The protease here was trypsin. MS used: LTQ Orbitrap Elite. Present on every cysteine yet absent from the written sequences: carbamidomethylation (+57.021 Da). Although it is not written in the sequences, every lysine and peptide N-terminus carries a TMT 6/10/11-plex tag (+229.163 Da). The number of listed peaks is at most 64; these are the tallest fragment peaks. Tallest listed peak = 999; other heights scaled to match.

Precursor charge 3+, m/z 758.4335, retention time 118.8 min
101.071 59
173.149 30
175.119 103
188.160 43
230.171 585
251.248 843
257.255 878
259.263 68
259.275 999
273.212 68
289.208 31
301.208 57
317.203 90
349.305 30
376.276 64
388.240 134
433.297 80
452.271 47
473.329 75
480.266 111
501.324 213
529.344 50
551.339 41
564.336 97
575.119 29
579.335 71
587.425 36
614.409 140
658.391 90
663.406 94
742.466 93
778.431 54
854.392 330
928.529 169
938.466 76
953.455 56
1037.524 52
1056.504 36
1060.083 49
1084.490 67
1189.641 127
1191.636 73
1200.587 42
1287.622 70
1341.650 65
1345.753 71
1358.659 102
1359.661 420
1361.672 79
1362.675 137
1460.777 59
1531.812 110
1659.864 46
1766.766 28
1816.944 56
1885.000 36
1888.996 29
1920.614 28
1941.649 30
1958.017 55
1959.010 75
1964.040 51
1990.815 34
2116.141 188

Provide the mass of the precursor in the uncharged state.
2272.279 Da, found by subtracting 1.00728 from the m/z and multiplying the difference by 3.

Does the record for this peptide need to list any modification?
No.

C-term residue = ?
Arginine, R.

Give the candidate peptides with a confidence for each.
1. ASLLQADSKNEELQIR | near certain

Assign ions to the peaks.
101.07 is imm(Q), 175.12 is y1, 230.17 is whole tag, 273.21 is a1, 301.21 is b1, 388.24 is b2, 473.33 is a3, 501.32 is b3, 529.34 is y4, 614.41 is b4, 658.39 is y5, 742.47 is b5, 928.53 is b7, 1345.75 is y9, 1460.78 is y10, 1531.81 is y11, 1659.86 is y12